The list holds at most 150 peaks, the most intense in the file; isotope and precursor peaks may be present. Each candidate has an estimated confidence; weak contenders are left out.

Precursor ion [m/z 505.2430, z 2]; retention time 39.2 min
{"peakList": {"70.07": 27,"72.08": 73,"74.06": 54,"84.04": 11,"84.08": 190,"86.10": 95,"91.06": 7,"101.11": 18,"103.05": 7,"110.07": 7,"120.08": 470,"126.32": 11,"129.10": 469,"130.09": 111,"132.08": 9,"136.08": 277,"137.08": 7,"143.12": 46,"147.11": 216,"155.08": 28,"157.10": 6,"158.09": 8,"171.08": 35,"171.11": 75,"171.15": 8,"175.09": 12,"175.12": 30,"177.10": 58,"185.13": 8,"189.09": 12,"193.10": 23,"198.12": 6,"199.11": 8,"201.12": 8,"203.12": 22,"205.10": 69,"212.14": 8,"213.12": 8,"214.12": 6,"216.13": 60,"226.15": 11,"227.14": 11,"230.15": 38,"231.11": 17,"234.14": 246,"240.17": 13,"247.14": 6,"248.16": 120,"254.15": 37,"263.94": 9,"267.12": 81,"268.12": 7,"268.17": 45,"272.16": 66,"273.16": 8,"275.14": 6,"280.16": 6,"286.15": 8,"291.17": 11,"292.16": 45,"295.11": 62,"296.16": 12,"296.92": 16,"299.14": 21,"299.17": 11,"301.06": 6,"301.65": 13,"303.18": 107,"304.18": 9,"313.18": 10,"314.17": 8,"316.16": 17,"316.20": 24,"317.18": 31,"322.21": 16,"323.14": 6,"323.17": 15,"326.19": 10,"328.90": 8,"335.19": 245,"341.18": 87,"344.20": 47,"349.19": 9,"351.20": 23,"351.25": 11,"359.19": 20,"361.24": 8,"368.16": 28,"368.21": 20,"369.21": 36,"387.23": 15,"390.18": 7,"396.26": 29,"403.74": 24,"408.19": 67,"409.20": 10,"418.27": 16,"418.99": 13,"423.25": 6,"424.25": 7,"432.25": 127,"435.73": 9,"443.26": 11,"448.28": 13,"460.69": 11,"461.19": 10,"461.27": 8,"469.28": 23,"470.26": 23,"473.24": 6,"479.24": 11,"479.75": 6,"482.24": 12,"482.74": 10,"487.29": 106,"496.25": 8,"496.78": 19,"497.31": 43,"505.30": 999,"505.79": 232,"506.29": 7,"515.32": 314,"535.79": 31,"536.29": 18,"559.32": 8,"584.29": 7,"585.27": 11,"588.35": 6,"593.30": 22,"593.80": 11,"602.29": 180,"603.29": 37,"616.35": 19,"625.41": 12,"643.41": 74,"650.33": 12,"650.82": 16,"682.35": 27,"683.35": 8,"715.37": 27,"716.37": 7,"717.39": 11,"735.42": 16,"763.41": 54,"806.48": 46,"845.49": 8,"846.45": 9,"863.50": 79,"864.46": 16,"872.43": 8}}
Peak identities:
175.12 → y(1) +R
303.18 → y(2) +Q
602.29 → y(5) +PSD
301.65 → y(5)²⁺
715.37 → y(6) +I
295.11 → b(2) +M(ox)F
408.19 → b(3) +I
158.09 → y(1)-NH3
286.15 → y(2)-NH3
585.27 → y(5)-NH3
349.19 → y(6)-H2O²⁺
231.11 → b(2)-CH4SO
344.20 → b(3)-CH4SO
390.18 → b(3)-H2O
267.12 → a(2)
473.24 → precursor-CH4SO²⁺
70.07 → immonium P
84.04 → immonium Q-NH3
86.10 → immonium L/I
120.08 → immonium F
268.12 → a(2) isotope
304.18 → y(2) isotope
409.20 → b(3) isotope
603.29 → y(5) isotope
716.37 → y(6) isotope
Suggested sequence: M(ox)FIPSDQR
Reliability: 90%
Other contenders: none found
Modifications: oxidation on M1
Calculated monoisotopic mass: 1008.4699 Da
Precursor error: +1.6 ppm
Cleavages seen: 4 of 7
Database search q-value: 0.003
Protein match: Endopeptidase PepO (pepO, D8DUH8)
Protein positions: 662-669
Organism: Segatella baroniae
Stretches of unproven order: M1-F2, P4-D6

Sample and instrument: The sample under study is from Segatella baroniae B14. Sample conditions: strain: B14; material: cells; medium: M2-B. Digestion enzyme: trypsin. MS/MS on Q Exactive HF, fragmentation by HCD.